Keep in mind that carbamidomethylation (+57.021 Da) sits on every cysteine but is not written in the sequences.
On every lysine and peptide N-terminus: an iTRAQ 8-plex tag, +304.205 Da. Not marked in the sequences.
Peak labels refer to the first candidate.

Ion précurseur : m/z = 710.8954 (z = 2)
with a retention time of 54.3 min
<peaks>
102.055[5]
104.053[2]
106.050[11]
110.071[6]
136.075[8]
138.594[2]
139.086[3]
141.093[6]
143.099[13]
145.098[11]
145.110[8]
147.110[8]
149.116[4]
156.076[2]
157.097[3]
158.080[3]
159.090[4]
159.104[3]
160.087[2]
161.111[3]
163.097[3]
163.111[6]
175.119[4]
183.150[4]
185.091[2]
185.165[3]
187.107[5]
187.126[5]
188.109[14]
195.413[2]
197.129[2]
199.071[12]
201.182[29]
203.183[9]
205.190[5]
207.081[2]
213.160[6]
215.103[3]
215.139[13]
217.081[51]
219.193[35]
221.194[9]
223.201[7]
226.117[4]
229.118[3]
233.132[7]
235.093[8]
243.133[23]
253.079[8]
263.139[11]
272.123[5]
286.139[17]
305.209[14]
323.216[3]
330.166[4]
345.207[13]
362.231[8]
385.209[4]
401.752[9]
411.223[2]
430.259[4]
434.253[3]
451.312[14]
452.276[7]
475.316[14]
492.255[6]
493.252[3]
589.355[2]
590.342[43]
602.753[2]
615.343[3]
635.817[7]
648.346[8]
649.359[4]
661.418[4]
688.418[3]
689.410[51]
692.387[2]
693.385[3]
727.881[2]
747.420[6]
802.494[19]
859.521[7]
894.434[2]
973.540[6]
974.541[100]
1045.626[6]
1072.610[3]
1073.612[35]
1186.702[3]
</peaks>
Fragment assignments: 106.050 is y1 +S, 235.093 is y2 +E, 362.231 is b1 +G, 475.316 is b2 +I, 590.342 is b3 +D, 689.410 is b4 +V, 802.494 is b5 +L, 859.521 is b6 +G, 974.541 is b7 +D, 1073.612 is b8 +V, 1186.702 is b9 +I, 217.081 is y2-18, 330.166 is y3-18, 661.418 is a4, 185.165 is VL-28 internal, 187.107 is DV-28 internal, 213.160 is VL internal, 215.103 is DV internal, 215.139 is IE-28 internal, 229.118 is ID internal, 243.133 is IE internal, 272.123 is GDV internal, 286.139 is LGD internal, 385.209 is DVLG internal, 102.055 is Imm-E, 305.209 is whole tag
Peptide call: GIDVLGDVIES 99%
Molecular formula: C55[13C]7H105N14[15N]O22; Explained intensity: 54%; Bonds covered: 10 of 10; Cleavage: one end was not made by the enzyme; Residues the ladder does not order: none

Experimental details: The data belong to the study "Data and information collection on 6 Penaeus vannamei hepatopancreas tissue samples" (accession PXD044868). In terms of species, the sample is from Penaeus vannamei. Sample details: material: hepatopancreas; treatment: white spot syndrome virus infection; time: 12 h post infection. Proteins were proteolysed with trypsin. Analysis was carried out on Q Exactive HF.